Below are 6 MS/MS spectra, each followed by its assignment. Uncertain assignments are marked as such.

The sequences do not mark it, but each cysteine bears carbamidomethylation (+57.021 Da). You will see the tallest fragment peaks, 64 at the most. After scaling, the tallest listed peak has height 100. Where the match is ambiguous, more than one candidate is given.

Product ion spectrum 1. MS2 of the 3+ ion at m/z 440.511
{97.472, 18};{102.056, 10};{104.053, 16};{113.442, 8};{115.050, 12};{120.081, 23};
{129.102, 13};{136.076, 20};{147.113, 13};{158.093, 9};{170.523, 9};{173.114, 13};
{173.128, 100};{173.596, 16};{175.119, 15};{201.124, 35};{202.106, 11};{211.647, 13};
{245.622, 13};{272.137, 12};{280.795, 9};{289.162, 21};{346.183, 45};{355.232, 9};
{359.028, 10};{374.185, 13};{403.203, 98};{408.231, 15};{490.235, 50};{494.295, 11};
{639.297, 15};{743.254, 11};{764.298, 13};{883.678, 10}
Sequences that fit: no reliable match

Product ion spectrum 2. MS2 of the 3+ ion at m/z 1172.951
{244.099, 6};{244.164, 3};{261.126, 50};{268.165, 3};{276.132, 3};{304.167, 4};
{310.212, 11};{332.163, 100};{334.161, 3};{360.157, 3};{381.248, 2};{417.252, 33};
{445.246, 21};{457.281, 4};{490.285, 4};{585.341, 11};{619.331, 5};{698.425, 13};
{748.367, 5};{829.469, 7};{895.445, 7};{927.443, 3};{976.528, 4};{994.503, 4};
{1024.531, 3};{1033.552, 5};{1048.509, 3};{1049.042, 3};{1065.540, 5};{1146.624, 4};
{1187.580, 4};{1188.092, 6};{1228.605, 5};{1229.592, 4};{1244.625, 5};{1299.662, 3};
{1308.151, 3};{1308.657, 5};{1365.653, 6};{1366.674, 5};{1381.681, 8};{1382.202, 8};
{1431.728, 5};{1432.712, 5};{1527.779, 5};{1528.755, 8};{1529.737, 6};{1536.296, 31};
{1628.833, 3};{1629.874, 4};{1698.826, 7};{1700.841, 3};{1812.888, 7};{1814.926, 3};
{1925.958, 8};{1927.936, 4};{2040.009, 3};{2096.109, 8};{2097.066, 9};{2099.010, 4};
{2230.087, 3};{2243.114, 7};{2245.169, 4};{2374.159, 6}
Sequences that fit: {"LM[+15.9949]AIPLVFQIMFGILNGLYHYAVFEETLEK via the M+1 peak": "secure"}
Bonds covered: 18 of 29; Residues whose order the peaks leave open: L1-M2, P5-V7, Q9-I10, F12-I14, G17-Y19, T27-K30
Assignments:
m/z 261.126: b2
m/z 268.165: b3-CH4SO
m/z 276.132: int. FQ
m/z 304.167: a3
m/z 310.212: int. PLV
m/z 332.163: b3
m/z 381.248: b4-CH4SO
m/z 417.252: a4
m/z 445.246: b4
m/z 457.281: int. PLVF
m/z 490.285: y4
m/z 585.341: int. PLVFQ
m/z 619.331: y5
m/z 698.425: int. PLVFQI
m/z 748.367: y6
m/z 895.445: y7
m/z 994.503: y8
m/z 1065.540: y9
m/z 1187.580: y20++
m/z 1188.092: y20++ 13C
m/z 1228.605: y10
m/z 1229.592: y10 13C
m/z 1299.662: y22-NH3++
m/z 1308.151: y22++
m/z 1308.657: y22++ 13C
m/z 1365.653: y11
m/z 1366.674: y11 13C
m/z 1381.681: y23++
m/z 1382.202: y23++ 13C
m/z 1527.779: y26-NH3++
m/z 1536.296: y26++
m/z 1698.826: y14
m/z 1812.888: y15
m/z 1925.958: y16
m/z 2243.114: y19
m/z 2374.159: y20

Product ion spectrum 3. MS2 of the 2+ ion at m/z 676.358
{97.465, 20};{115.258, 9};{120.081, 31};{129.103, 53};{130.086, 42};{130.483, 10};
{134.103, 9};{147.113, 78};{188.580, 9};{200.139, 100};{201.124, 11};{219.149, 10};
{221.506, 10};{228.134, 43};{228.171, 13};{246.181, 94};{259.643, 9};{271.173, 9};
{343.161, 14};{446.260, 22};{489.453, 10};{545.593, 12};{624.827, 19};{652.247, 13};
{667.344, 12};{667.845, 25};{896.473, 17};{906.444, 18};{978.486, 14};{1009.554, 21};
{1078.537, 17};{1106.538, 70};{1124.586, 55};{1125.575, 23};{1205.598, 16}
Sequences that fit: no reliable match

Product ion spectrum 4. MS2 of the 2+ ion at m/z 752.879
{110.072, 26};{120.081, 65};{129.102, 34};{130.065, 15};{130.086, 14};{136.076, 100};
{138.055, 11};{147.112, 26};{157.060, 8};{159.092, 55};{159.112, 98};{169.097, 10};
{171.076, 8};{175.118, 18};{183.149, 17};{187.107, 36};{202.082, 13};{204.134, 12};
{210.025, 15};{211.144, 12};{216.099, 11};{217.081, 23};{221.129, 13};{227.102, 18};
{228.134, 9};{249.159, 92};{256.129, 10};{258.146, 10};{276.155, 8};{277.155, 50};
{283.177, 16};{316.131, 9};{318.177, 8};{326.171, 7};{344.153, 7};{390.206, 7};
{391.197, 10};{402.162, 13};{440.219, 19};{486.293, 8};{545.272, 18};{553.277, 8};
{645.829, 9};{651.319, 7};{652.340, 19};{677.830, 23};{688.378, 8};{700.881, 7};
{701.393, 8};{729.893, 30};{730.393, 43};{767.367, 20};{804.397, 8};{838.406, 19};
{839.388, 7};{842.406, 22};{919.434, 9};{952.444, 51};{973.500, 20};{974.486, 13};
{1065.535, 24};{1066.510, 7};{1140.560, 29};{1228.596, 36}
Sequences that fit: no peptide assigned

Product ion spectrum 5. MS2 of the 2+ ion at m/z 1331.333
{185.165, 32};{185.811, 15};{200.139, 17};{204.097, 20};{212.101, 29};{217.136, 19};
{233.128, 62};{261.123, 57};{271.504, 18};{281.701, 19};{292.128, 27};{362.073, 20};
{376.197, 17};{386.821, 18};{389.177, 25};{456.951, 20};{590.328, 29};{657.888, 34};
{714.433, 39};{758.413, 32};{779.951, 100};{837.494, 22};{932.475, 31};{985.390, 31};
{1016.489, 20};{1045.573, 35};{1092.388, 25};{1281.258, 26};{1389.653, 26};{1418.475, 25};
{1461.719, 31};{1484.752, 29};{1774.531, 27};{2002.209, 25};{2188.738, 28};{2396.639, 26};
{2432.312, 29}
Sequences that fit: no confident match

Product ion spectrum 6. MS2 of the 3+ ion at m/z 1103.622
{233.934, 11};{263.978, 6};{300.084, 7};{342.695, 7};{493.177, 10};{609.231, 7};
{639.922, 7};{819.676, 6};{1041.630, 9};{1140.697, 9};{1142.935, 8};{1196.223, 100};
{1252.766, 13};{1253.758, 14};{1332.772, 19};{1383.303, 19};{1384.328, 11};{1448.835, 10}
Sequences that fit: none found

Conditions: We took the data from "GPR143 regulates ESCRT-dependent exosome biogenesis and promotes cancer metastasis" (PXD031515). Sample from Homo sapiens. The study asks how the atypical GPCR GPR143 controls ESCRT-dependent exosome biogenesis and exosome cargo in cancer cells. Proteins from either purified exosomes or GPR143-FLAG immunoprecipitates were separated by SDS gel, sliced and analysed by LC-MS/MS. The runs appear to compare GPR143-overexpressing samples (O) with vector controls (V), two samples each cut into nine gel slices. The peptides were measured on Q Exactive.